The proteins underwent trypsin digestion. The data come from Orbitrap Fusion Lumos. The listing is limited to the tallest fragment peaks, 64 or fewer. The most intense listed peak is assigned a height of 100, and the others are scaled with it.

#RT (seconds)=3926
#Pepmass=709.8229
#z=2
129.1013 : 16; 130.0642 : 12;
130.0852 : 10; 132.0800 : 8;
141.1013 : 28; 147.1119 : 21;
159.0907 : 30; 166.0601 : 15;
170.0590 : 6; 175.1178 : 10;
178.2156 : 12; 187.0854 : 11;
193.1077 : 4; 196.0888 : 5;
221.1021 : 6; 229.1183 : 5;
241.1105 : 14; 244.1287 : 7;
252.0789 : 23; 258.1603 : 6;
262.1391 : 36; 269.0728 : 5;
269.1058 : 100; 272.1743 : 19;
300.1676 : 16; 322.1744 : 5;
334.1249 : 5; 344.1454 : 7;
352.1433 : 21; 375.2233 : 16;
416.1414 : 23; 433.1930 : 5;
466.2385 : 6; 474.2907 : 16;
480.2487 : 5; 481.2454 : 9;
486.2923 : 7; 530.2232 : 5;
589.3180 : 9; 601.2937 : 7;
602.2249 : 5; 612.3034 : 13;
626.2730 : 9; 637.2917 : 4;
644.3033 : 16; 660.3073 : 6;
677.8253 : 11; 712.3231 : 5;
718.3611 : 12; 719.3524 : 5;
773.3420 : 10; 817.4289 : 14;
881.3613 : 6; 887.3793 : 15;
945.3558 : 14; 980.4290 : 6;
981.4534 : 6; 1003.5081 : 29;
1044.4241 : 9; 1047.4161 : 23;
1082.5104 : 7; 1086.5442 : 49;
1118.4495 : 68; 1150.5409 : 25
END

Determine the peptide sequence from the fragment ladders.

For precursor m/z 709.8229 and charge 2+: neutral mass 1417.631 Da.

The y ladder begins at 19.018 (water plus a proton) and is read from the C-terminus:
y1 147.1119: +128.0941 = K
y2 262.1391: +115.0272 = D
y3 375.2233: +113.0842 = L/I
y4 474.2907: +99.0674 = V
y5 589.3180: +115.0273 = D
y6 718.3611: +129.0431 = E
y7 817.4289: +99.0678 = V
y8 1003.5081: +186.0792 = W
y9 1150.5409: +147.0328 = M(+15.99)
Subtract the last y ion from the whole peptide (MH+): 268.10 = a gap, perhaps H + M

b series (read from the N-terminus; start 1.007, a proton):
b2 269.1058: +268.0985 = a gap, perhaps H + M
b3 416.1414: +147.0356 = M(+15.99)
b4 602.2249: +186.0835 = W
b ion 945.3558: +343.1309 = a gap that this step does not resolve
b ion 1044.4241: +99.0683 = V
Beyond the last b ion, up to the whole peptide (MH+, less water): 356.20 = a gap that this step does not resolve

So far the sequence reads <268.0985>M[+15.9949]WVEDVLDK, with masses in place of the unread parts. I and L are not distinguished.

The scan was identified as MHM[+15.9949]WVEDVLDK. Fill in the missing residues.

MH accounts for the 268.0985 gap (calc. 268.099).
The peptide's calculated mass is 1417.637 Da.

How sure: secure
Peak assignments: {"269.1058": "b2+", "1086.5442": "y9-CH4SO+", "262.1391": "y2+", "159.0907": "imm W", "1003.5081": "y8+", "1150.5409": "y9+", "416.1414": "b3+", "147.1119": "y1+", "352.1433": "b3-CH4SO+", "644.3033": "y10++", "474.2907": "y4+", "375.2233": "y3+", "129.1013": "y1-H2O+", "817.4289": "y7+", "945.3558": "b7+", "241.1105": "a2+", "612.3034": "y10-CH4SO++", "718.3611": "y6+", "677.8253": "precursor-CH4SO++", "130.0852": "y1-NH3+", "1044.4241": "b8+", "589.3180": "y5+", "344.1454": "int. VED", "244.1287": "y2-H2O+", "980.4290": "b8-CH4SO+", "881.3613": "b7-CH4SO+", "530.2232": "int. WVED", "229.1183": "int. VE", "602.2249": "b4+", "637.2917": "b5-CH4SO+"}